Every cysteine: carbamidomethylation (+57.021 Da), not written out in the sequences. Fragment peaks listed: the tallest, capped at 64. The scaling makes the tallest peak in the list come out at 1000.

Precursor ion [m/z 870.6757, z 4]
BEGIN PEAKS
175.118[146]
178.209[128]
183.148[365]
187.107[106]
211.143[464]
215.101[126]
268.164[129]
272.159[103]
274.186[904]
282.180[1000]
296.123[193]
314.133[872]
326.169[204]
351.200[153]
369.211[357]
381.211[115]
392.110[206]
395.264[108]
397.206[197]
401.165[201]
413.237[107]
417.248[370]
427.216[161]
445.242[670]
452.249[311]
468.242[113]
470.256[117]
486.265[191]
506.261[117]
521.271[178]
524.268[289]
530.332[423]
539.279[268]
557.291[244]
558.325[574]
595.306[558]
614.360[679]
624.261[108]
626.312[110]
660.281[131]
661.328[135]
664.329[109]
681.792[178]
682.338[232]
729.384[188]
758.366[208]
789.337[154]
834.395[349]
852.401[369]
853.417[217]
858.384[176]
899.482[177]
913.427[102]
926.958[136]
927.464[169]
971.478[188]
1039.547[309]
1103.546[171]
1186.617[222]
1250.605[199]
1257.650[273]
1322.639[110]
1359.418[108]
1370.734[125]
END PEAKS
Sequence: AKHQDMFLM(ox)EDVDVVVATIAFGM(ox)GIDKPDVR
Reliability: 90%
Not ruled out: none
Modifications: oxidation on M9 and oxidation on M23 | Theoretical neutral mass: 3478.6935 Da | Precursor error: -5.7 ppm | Matched intensity: 29% | Cleavages seen: 12 of 30 | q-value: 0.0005 | Protein's organism: Flavobacterium johnsoniae
Peak assignments:
274.186 y2
614.360 y5
1039.547 y10-CH4SO
1257.650 y12-CH4SO
1186.617 y11-CH4SO
392.110 M(ox)ED internal
1250.605 y11
486.265 y4
971.478 b8
729.384 y6
681.792 b11(2+)
899.482 y8
858.384 b7
1103.546 y10
175.118 y1
661.328 y12(2+)
1370.734 y13-CH4SO
413.237 VDVV internal
272.159 VAT internal

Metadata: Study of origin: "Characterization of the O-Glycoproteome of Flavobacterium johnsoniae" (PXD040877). The biological material was derived from Flavobacterium johnsoniae UW101. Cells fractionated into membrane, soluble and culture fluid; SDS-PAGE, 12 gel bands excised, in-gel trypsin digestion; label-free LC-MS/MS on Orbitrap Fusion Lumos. Digestion: trypsin. The spectra were recorded on Orbitrap Fusion Lumos.